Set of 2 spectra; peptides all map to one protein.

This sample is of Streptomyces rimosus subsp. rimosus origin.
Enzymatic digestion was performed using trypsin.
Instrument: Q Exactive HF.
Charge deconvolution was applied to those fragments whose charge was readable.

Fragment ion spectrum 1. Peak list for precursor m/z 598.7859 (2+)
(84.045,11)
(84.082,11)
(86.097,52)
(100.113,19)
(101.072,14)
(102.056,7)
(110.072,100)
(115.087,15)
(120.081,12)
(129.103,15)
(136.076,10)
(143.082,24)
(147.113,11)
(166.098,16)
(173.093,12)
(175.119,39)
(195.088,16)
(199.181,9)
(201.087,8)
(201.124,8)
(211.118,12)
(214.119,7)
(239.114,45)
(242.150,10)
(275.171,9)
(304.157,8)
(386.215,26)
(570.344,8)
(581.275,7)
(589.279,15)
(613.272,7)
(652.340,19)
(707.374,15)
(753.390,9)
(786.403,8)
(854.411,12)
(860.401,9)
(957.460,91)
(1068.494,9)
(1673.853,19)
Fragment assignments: 147.113 y1 +K, 275.171 y3 +GA, 707.374 y7, 854.411 y8 +M[Oxidation], 143.082 b2 +AA, 214.119 b3 +A, 129.103 y1-H2O, 201.124 y2-NH3, 115.087 a2, 242.150 int. LGA, 84.045 Imm-E-H2O, 84.082 Imm-K-NH3, 86.097 Imm-L/I, 102.056 Imm-E, 120.081 Imm-F
Sequences that fit:
1. AAAEM[Oxidation]GDFLGAK | 99%

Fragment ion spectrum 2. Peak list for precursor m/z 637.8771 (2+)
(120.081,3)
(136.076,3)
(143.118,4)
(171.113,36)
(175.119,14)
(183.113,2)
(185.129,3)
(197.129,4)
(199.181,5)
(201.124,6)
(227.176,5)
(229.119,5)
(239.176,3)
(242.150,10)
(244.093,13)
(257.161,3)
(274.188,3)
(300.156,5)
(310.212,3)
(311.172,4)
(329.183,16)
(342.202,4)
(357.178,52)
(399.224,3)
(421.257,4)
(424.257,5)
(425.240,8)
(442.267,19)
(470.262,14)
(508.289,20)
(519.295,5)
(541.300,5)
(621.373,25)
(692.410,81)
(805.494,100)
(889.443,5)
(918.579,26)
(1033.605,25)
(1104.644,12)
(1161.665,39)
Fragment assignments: 175.119 y1 +R, 274.188 y2 +V, 421.257 y3 +F, 508.289 y4 +S, 621.373 y5 +L, 692.410 y6 +A, 805.494 y7 +I, 918.579 y8 +I, 1033.605 y9 +D, 1104.644 y10 +A, 1161.665 y11 +G, 171.113 b2 +IG, 242.150 b3 +A, 357.178 b4 +D, 470.262 b5 +I, 257.161 y2-NH3, 143.118 a2, 329.183 a4, 442.267 a5, 183.113 int. LS-H2O, 185.129 int. IA, 199.181 int. II-CO, 201.124 int. LS, 227.176 int. II, 229.119 int. DI, 244.093 int. GAD, 300.156 int. ADI, 342.202 int. DII, 120.081 Imm-F
Sequences that fit:
1. IGADIIALSFVR | 99%

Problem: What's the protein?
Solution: Pyruvate kinase (pyk2, A0ABY3Z8J8).

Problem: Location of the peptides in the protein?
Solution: IGADIIALSFVR (183-194), AAAEMGDFLGAK (361-372).

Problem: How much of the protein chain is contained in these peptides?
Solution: 24 of 478 amino acid residues (5%).